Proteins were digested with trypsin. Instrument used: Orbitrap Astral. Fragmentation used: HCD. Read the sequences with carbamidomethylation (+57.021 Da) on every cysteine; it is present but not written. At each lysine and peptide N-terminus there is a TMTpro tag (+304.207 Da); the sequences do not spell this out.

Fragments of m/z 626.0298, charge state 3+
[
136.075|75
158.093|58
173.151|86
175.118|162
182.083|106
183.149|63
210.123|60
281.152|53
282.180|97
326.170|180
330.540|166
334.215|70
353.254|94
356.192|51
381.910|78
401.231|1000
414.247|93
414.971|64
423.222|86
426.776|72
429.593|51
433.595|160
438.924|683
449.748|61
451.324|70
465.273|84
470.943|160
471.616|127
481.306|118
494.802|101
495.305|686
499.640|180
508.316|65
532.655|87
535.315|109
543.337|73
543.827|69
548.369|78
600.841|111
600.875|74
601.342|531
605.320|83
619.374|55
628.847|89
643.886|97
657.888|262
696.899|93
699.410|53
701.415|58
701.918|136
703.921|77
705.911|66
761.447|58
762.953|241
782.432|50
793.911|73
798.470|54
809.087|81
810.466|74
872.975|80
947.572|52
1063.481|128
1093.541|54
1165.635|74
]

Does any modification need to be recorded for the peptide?
No, none.

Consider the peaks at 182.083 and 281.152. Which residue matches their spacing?
The spacing comes out at 99.069. That corresponds to valine (V), residue mass 99.068.

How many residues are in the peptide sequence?
It contains 11 residues.

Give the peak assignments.
182.083 -> y1, 281.152 -> y2, 465.273 -> y4, 426.776 -> b2^2+, 495.305 -> b3^2+, 543.827 -> b4^2+, 601.342 -> b5^2+, 657.888 -> b6^2+, 762.953 -> b8^2+, 798.470 -> b9^2+, 535.315 -> b4-NH3^2+, 282.180 -> internal-PLA, 326.170 -> internal-PDL, 423.222 -> internal-PDLP, 136.075 -> imm(Y)

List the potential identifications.
* DKHPDLPLAVY: 0.99